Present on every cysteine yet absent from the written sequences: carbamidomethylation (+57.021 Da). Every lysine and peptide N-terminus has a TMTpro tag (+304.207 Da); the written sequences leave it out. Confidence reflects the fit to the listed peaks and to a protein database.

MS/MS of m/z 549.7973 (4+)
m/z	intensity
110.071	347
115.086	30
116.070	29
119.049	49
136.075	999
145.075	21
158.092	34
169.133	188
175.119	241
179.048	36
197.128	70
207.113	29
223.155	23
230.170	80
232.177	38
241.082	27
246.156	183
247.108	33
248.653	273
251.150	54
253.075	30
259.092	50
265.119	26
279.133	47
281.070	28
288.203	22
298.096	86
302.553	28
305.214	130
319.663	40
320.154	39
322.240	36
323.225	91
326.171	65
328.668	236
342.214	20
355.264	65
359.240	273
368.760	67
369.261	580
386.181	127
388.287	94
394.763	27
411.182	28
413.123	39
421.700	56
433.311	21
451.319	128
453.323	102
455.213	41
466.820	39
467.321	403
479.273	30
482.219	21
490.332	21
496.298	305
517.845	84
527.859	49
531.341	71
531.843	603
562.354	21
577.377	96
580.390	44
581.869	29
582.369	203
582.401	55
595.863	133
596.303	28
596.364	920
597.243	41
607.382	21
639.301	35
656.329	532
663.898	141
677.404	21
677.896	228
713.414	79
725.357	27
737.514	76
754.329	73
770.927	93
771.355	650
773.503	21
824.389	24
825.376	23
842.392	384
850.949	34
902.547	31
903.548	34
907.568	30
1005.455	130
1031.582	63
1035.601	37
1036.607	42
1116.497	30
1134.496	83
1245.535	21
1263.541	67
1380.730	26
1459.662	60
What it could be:
- KPVEEYAN[Deamidated]CHLAR 99%
Chemical formula: C84[13C]14H156N22[15N]4O28S
Matched intensity: 77%
Backbone bonds with an ion: 11 of 12
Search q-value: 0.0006
Residues whose order the peaks leave open: P2-V3
Annotated peaks: immonium H (110.071); immonium Y (136.075); y1-NH3 (158.092); int(PV-CO) (169.133); y1 (175.119); int(PV) (197.128); int(HL-CO) (223.155); int(EE-H2O) (241.082); y2 (246.156); y4++ (248.653); int(HL) (251.150); int(EE) (259.092); int(CH) (298.096); cleaved tag (305.214); y5-NH3++ (320.154); int(PVE) (326.171); y5++ (328.668); y3-NH3 (342.214); y3 (359.240); b1++ (369.261); y6++ (386.181); int(CHL) (411.182); int(N[Deamidated]CH) (413.123); y7++ (421.700); int(PVEE) (455.213); b3++ (467.321); y4-NH3 (479.273); int(CHLA) (482.219); y4 (496.298); b4++ (531.843); b5++ (596.364); y5-NH3 (639.301); y5 (656.329); b6++ (677.896); b7++ (713.414); b1 (737.514); y6-NH3 (754.329); b8++ (770.927); y6 (771.355); y7 (842.392); b9++ (850.949); y8 (1005.455); y9-H2O (1116.497); y9 (1134.496); y10-H2O (1245.535); y10 (1263.541); y12 (1459.662)

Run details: The specimen is from Homo sapiens. Protease for the digest: trypsin. Instrument: Orbitrap Exploris 480; fragmentation: HCD.